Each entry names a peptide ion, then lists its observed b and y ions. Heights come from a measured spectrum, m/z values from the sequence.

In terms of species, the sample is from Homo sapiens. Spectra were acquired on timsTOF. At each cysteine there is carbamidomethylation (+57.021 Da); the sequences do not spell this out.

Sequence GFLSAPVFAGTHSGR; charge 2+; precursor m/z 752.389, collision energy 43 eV
318.181=62 = b_3+
405.213=27 = b_4+
476.250=23 = b_5+
557.279=12 = y_5+
614.300=24 = y_6+
685.338=100 = y_7+
832.406=49 = y_8+
931.474=9 = y_9+
1028.527=45 = y_10+
1099.564=35 = y_11+
1186.596=20 = y_12+
1299.680=9 = y_13+

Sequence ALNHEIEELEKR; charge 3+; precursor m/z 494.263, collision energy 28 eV
303.214=100 = y_2+
337.695=73 = y_5++
402.217=73 = y_6++
432.257=40 = y_3+
436.230=42 = b_4+
523.280=59 = y_8++
545.341=87 = y_4+
565.273=6 = b_5+
591.809=88 = y_9++
648.831=55 = y_10++
674.383=96 = y_5+
678.357=46 = b_6+
705.373=58 = y_11++
803.426=47 = y_6+
807.400=33 = b_7+
916.510=29 = y_7+
936.442=52 = b_8+
1045.552=59 = y_8+

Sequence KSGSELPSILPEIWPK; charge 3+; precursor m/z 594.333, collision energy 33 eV
430.245=85 = y_3+
602.314=53 = b_6+
769.417=100 = b_14++
769.424=13 = y_6+
786.399=74 = b_8+
899.483=96 = b_9+

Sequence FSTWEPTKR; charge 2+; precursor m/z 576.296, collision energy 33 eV
235.108=63 = b_2+
501.314=78 = y_4+
630.357=83 = y_5+
816.436=100 = y_6+
917.484=33 = y_7+
1004.516=43 = y_8+

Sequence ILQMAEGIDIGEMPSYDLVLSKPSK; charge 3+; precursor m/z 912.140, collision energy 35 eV
331.198=37 = y_3+
355.234=29 = b_3+
486.274=33 = b_4+
546.325=6 = y_5+
557.312=39 = b_5+
659.409=16 = y_6+
667.372=60 = y_12++
686.354=59 = b_6+
732.892=38 = y_13++
743.376=22 = b_7+
758.477=22 = y_7+
825.924=30 = y_15++
856.460=29 = b_8+
939.979=59 = y_17++
971.487=12 = b_9+
1025.032=100 = y_19++
1089.554=17 = y_20++
1125.072=64 = y_21++
1190.592=70 = y_22++
1236.683=14 = y_11+
1254.622=28 = y_23++
1401.675=34 = b_13+

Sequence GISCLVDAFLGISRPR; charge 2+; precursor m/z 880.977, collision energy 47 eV
418.175=100 = b_4+
428.273=17 = y_3+
531.260=50 = b_5+
630.328=44 = b_6+
685.410=43 = y_6+
798.494=56 = y_7+
816.392=82 = b_8+
1016.600=45 = y_9+
1131.627=20 = y_10+

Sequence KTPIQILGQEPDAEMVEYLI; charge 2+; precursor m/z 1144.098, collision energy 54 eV
245.186=60 = y_2+
408.249=35 = y_3+
440.287=100 = b_4+
537.292=32 = y_4+
568.345=48 = b_5+
636.360=72 = y_5+
681.429=61 = b_6+
794.513=75 = b_7+
851.535=21 = b_8+
979.594=21 = b_9+
1108.636=33 = b_10+
1205.689=20 = b_11+
1308.603=22 = y_11+
1320.716=5 = b_12+
1391.753=28 = b_13+
1651.836=32 = b_15+

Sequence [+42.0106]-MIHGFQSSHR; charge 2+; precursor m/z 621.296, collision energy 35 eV
312.178=22 = y_2+
424.201=31 = b_3+
481.223=18 = b_4+
486.242=37 = y_4+
614.300=3 = y_5+
628.291=19 = b_5+
761.369=18 = y_6+
818.390=100 = y_7+
843.382=9 = b_7+
955.449=35 = y_8+
1067.473=4 = b_9+

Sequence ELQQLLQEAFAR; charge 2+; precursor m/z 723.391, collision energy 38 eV
371.193=50 = b_3+
464.262=85 = y_4+
499.251=62 = b_4+
612.335=17 = b_5+
721.363=49 = y_6+
725.419=100 = b_6+
834.447=19 = y_7+
947.531=51 = y_8+

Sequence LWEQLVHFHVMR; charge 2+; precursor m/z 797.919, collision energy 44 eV
300.171=49 = b_2+
306.159=58 = y_2+
405.228=65 = y_3+
429.213=64 = b_3+
542.287=62 = y_4+
557.272=100 = b_4+
670.356=35 = b_5+
689.355=49 = y_5+
769.424=54 = b_6+
826.414=49 = y_6+
906.483=26 = b_7+
925.482=62 = y_7+
1038.567=40 = y_8+
1053.552=39 = b_8+
1166.625=79 = y_9+
1295.668=9 = y_10+